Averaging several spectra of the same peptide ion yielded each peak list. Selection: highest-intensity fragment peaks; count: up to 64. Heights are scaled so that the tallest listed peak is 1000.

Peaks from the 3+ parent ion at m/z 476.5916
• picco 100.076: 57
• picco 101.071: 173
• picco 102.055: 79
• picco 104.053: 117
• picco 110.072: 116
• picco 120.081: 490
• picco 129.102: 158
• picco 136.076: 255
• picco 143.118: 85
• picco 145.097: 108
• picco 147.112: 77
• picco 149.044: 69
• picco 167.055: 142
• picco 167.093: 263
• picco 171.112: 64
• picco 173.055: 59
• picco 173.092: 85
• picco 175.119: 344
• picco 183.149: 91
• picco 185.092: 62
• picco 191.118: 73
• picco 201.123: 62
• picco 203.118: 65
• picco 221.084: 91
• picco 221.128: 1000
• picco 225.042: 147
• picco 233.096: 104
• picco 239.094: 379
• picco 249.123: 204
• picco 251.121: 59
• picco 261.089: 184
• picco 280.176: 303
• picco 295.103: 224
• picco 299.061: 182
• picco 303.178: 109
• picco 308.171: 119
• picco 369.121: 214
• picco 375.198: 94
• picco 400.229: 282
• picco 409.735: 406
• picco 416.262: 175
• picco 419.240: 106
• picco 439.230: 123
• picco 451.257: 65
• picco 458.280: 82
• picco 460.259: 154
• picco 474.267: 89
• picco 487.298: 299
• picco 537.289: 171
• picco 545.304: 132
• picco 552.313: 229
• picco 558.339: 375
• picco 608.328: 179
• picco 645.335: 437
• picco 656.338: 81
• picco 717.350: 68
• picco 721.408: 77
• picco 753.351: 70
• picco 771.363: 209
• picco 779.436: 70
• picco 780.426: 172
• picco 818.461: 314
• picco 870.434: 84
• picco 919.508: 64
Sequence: DPLRSDSVAALQR (confidence 99%)
PTMs: none
Molecular formula: C59H102N20O21
Order taken from the database: D1-S7
Interpreted peaks: 558.339 -> y5, 175.119 -> y1, 487.298 -> y4, 771.363 -> b7, 416.262 -> y3, 101.071 -> imm Q, 303.178 -> y2, 870.434 -> b8, 753.351 -> b7-H2O, 185.092 -> a2

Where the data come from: This sample is of Escherichia coli origin. The spectra were recorded with HCD fragmentation.